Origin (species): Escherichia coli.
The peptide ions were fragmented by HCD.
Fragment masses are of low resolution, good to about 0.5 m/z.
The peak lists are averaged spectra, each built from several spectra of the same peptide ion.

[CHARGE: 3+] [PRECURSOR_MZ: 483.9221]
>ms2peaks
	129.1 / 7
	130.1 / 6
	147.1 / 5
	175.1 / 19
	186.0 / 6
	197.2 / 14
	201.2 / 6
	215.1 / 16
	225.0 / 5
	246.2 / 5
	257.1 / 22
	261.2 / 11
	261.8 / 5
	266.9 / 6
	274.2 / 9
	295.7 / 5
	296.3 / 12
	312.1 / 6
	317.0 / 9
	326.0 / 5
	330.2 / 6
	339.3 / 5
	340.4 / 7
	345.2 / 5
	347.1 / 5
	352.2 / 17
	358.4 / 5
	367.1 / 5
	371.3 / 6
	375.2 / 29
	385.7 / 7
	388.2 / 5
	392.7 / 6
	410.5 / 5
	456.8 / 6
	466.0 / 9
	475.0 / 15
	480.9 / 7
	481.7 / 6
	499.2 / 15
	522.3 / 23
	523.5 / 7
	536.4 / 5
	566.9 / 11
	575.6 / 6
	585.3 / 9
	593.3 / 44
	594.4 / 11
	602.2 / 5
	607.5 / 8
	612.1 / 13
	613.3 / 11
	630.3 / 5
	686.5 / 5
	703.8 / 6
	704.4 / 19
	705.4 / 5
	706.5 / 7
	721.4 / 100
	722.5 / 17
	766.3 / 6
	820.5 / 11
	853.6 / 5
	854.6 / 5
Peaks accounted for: 175.1 y1 +R, 274.2 y2 +V, 375.2 y3 +T, 522.3 y4 +F, 593.3 y5 +A, 721.4 y6 +Q, 820.5 y7 +V, 499.2 b5, 630.3 b6 +M, 257.1 y2-NH3, 352.2 y6-H2O 2+, 215.1 a2, 523.5 y4 iso1, 594.4 y5 iso1, 722.5 y6 iso1
Ranked matches:
  ELAANMVQAFTVR (prob. 0.99)
Calculated mass: 1448.7446 Da